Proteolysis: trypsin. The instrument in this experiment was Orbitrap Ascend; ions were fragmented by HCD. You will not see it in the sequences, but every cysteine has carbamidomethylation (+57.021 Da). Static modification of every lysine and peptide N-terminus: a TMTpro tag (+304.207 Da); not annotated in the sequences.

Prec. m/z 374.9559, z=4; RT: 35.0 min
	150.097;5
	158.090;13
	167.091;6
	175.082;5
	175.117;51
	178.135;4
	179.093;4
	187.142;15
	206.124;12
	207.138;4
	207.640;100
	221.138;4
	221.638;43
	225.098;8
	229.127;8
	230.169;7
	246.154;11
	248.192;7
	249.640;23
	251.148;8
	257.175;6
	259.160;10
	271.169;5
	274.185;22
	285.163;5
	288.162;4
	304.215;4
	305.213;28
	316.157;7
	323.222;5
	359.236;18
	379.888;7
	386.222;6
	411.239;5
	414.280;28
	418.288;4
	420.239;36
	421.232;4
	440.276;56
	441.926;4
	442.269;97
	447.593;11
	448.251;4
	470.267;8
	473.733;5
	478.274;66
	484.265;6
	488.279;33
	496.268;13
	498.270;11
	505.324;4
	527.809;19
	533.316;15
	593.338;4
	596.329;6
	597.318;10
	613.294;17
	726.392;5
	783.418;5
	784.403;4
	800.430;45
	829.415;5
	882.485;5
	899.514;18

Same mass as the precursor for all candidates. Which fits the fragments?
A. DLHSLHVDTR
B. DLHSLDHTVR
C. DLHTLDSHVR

Candidate C: DLHTLDSHVR. The counts of b and y ions that match are 3 for A, 4 for B and 11 for C.

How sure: secure
Peak labels: 158.09 = y1-NH3 | 175.12 = y1 | 206.12 = y3^2 | 249.64 = y4^2 | 274.19 = y2 | 305.21 = intact tag | 386.22 = b4^2 | 411.24 = y3 | 420.24 = b1 | 473.73 = y8-H2O^2 | 498.27 = y4 | 505.32 = a2 | 533.32 = b2 | 613.29 = y5 | 726.39 = y6